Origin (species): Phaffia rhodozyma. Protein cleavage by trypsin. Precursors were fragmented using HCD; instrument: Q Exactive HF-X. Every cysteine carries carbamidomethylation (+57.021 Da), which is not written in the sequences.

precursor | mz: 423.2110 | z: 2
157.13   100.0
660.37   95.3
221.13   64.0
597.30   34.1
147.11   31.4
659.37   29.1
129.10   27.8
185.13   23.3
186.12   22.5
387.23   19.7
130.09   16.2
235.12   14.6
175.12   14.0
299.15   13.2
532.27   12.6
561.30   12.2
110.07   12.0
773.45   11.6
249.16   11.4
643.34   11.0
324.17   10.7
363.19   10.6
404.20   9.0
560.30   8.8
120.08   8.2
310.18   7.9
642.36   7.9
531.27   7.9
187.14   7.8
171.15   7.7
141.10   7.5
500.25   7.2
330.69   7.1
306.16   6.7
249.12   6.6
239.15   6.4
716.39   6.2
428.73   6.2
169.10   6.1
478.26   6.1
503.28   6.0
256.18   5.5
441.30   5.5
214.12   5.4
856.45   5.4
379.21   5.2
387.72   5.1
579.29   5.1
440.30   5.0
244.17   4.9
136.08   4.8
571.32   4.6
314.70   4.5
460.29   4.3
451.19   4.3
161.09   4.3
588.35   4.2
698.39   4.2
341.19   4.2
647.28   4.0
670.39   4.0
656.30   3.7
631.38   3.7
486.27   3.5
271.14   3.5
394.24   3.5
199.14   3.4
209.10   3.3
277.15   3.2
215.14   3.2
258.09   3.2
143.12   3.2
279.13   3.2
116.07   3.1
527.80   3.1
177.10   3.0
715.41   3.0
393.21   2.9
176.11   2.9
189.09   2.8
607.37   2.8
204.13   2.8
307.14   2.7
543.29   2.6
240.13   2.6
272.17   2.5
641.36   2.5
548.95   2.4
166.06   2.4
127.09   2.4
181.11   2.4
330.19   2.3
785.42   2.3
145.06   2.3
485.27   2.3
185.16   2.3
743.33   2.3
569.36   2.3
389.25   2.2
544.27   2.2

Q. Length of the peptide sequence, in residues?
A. A total of 7 residues.

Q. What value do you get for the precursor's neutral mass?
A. 844.407 Da = 2 × (m/z − 1.00728).

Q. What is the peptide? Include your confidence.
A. {"TFPHSEK": "strong"}

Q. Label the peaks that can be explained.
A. 221.13: a_2 | 597.30: y_5 | 147.11: y_1 | 129.10: y_1-H2O | 130.09: y_1-NH3 | 299.15: y_5++ | 110.07: immonium H | 363.19: y_3 | 120.08: immonium F | 500.25: y_4 | 249.12: b_2 | 579.29: y_5-H2O | 451.19: int PHSE

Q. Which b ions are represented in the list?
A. b2.

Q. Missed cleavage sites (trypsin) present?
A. Missed cleavages: none.

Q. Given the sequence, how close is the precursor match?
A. Error -0.6 ppm vs. calculated m/z 423.2112.